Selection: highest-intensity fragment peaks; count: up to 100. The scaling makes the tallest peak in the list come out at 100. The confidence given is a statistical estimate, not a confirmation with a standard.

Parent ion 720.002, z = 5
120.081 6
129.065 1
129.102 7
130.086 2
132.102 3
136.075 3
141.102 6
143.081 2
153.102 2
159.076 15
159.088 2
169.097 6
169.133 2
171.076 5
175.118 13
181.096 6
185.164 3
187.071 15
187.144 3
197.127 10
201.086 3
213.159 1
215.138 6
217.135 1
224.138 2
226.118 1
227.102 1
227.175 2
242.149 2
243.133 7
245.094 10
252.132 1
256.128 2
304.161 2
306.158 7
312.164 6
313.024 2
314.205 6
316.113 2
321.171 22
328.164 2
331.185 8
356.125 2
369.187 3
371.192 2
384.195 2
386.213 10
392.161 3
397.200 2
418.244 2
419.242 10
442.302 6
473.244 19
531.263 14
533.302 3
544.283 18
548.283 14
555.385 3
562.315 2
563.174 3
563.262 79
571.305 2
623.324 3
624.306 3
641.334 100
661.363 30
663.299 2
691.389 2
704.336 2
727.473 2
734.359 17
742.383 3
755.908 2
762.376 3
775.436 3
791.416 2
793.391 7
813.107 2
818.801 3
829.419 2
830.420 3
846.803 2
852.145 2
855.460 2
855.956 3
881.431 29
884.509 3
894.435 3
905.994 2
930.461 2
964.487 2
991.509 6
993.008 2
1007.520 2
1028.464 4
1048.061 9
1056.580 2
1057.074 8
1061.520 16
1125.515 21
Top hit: QLKEARGKIDM(ox)LQAEVTALKTLVITSTPASPNR
Certainty: 90%
Modifications: oxidation on M11
Share of listed intensity explained: 33%
Backbone bonds with an ion: 11 of 32
Protein match: Guanine nucleotide exchange factor for Rab-3A (RAB3IL1, Q8TBN0)
Position in protein: 139-171
Taxon: Homo sapiens
Observed mass: 3594.974 Da
Order taken from the database: Q1-L2, K3-L19, K20-L22, V23-I24, P31-N32
Fragment matches:
- 175.12: y1+
- 224.14: b2-H2O+
- 242.15: b2+
- 256.13: internal PAS
- 312.16: y6-H2O++
- 314.21: internal TLV
- 321.17: y6++
- 369.19: y3-NH3+
- 386.21: y3+
- 442.30: internal KTLV
- 473.24: y4+
- 544.28: y5+
- 623.32: y6-H2O+
- 624.31: y6-NH3+
- 641.33: y6+
- 691.39: b12-H2O++
- 742.38: y7+
- 755.91: b13-NH3++
- 791.42: b14-NH3++
- 818.80: b22+++
- 829.42: y8+
- 930.46: y9+
- 1048.06: b19-NH3++
- 1056.58: b19++

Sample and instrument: This sample is of Homo sapiens origin. The protease here was trypsin. Fragmentation type: HCD.